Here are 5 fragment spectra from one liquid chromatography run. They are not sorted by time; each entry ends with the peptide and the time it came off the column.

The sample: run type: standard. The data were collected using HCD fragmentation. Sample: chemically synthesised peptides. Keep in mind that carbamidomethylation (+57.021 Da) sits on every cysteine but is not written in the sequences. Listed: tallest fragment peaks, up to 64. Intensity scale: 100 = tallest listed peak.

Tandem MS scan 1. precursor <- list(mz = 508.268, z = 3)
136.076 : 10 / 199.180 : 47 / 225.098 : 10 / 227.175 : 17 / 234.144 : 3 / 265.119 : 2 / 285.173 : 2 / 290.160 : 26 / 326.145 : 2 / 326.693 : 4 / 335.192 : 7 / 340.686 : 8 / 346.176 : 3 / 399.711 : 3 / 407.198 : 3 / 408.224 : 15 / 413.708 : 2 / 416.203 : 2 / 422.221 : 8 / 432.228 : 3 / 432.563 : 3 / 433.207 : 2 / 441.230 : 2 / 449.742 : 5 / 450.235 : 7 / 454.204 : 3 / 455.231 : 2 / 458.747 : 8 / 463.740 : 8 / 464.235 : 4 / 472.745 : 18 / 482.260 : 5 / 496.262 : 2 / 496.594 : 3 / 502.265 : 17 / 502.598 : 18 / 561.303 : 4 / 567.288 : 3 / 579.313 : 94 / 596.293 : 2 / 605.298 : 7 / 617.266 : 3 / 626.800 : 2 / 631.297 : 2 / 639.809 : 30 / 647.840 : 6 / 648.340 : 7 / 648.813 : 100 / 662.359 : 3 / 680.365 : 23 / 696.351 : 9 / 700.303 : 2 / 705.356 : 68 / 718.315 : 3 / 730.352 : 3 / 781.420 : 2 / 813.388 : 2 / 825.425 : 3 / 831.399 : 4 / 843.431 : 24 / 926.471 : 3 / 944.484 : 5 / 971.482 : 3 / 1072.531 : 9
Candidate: LLSHTQYTPFTSK, probability 99%
Assignments:
234.144	y2
335.192	y3
482.260	y4
579.313	y5
290.160	y5^2
971.482	y8
1072.531	y9
605.298	y10^2
648.813	y11^2
705.356	y12^2
227.175	b2
680.365	b6
340.686	b6^2
843.431	b7
422.221	b7^2
944.484	b8
472.745	b8^2
561.303	y5-H2O
596.293	y10-H2O^2
639.809	y11-H2O^2
696.351	y12-H2O^2
662.359	b6-H2O
825.425	b7-H2O
413.708	b7-NH3^2
926.471	b8-H2O
463.740	b8-H2O^2
464.235	b8-NH3^2
199.180	a2
502.265	prec-H2O^3
225.098	internal-SH
265.119	internal-YT
326.145	internal-SHT
346.176	internal-TPF
433.207	internal-PFTS
454.204	internal-SHTQ
136.076	imm. Y
502.598	prec-H2O^3 13C
Elution time: 30.0 minutes

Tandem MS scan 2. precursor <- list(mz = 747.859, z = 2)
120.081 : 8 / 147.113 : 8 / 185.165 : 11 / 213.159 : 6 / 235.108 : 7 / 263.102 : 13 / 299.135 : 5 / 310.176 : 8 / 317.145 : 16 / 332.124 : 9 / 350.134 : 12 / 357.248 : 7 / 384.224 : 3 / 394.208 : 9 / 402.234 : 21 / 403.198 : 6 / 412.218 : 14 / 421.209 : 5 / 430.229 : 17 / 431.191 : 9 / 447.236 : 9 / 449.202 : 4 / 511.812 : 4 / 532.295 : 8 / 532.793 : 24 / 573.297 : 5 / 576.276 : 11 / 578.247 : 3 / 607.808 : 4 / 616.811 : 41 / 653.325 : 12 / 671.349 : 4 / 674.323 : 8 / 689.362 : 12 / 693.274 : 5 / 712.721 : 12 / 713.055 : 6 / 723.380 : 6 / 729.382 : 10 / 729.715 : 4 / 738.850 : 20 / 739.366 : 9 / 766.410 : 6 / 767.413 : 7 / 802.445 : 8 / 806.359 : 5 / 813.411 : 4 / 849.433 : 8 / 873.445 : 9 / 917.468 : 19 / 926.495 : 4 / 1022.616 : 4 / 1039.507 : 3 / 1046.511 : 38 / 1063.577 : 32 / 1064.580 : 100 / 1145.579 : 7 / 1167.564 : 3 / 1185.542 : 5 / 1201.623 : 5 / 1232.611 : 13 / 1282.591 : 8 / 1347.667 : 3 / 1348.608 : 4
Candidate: FDSVEDIIEHYK, probability 99%
Assignments:
147.113	y1
310.176	y2
447.236	y3
576.276	y4
689.362	y5
802.445	y6
917.468	y7
1046.511	y8
1145.579	y9
573.297	y9^2
1232.611	y10
616.811	y10^2
674.323	y11^2
263.102	b2
350.134	b3
449.202	b4
578.247	b5
693.274	b6
806.359	b7
1185.542	b10
1348.608	b11
671.349	y5-H2O
607.808	y10-H2O^2
332.124	b3-H2O
431.191	b4-H2O
235.108	a2
421.209	a4
738.850	prec-H2O^2
120.081	imm. F
Elution time: 45.8 minutes

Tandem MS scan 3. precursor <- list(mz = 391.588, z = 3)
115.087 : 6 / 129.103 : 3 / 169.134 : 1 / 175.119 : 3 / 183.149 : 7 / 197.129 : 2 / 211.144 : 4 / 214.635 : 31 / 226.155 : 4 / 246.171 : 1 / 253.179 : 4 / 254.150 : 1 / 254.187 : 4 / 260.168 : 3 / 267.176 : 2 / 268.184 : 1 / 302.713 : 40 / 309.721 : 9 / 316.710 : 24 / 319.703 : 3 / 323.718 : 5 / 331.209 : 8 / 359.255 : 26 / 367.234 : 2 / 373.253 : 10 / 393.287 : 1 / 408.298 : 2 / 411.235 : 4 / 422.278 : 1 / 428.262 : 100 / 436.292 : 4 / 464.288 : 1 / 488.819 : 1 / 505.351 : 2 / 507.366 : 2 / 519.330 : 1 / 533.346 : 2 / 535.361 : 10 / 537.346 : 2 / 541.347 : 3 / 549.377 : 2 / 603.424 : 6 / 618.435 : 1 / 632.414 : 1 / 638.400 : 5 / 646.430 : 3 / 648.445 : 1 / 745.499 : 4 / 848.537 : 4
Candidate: VPKPIPLPGVR, probability 99%
Assignments:
175.119	y1
331.209	y3
428.262	y4
214.635	y4^2
541.347	y5
638.400	y6
319.703	y6^2
848.537	y8
488.819	y9^2
537.346	y10^2
197.129	b2
422.278	b4
535.361	b5
268.184	b5^2
632.414	b6
316.710	b6^2
745.499	b7
373.253	b7^2
411.235	y4-NH3
169.134	a2
507.366	a5
183.149	internal-PI-CO
211.144	internal-PI
226.155	internal-PK
254.150	internal-PGV
367.234	internal-LPGV
436.292	internal-PKPI
464.288	internal-PLPGV
533.346	internal-PKPIP
646.430	internal-PKPIPL
Elution time: 34.1 minutes

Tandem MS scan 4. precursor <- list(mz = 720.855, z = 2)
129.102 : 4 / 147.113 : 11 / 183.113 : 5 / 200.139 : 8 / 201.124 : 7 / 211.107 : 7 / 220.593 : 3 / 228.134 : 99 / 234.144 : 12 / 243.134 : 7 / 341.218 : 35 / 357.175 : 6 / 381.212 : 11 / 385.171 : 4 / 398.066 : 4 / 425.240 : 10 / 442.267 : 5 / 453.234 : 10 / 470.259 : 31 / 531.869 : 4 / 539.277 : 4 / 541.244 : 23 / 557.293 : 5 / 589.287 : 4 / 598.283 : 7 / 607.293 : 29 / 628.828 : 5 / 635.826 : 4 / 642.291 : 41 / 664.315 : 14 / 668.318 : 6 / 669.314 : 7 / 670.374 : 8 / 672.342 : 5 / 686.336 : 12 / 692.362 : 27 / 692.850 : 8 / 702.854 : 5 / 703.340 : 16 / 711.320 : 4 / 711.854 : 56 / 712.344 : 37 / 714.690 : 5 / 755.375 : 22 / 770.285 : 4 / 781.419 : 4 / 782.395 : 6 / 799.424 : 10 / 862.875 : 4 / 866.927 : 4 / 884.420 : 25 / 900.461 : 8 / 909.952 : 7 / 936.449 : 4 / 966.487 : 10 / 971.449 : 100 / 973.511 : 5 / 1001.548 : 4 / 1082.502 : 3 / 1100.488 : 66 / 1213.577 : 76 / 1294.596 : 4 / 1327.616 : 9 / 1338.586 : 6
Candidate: LNLESELTCFSK, probability 99%
Assignments:
147.113	y1
234.144	y2
381.212	y3
541.244	y4
642.291	y5
755.375	y6
884.420	y7
971.449	y8
1100.488	y9
1213.577	y10
607.293	y10^2
1327.616	y11
664.315	y11^2
228.134	b2
341.218	b3
470.259	b4
557.293	b5
686.336	b6
799.424	b7
900.461	b8
1294.596	b11
129.102	y1-H2O
598.283	y10-H2O^2
211.107	b2-NH3
453.234	b4-NH3
539.277	b5-H2O
668.318	b6-H2O
669.314	b6-NH3
782.395	b7-NH3
200.139	a2
442.267	a4
711.854	prec-H2O^2
712.344	prec-NH3^2
243.134	internal-LE
357.175	internal-NLE
Elution time: 45.8 minutes

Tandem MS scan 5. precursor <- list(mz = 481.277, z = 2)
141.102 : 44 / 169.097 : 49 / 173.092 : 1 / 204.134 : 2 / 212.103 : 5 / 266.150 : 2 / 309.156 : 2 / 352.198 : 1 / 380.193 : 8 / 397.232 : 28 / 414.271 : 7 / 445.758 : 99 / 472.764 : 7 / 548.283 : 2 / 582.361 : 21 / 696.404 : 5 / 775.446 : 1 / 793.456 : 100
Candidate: APPNPAPLGK, probability 99%
Assignments:
204.134	y2
414.271	y4
582.361	y6
696.404	y7
793.456	y8
397.232	y8^2
445.758	y9^2
169.097	b2
266.150	b3
380.193	b4
548.283	b6
141.102	a2
352.198	a4
472.764	prec-NH3^2
212.103	internal-PN
309.156	internal-PPN
Elution time: 22.5 minutes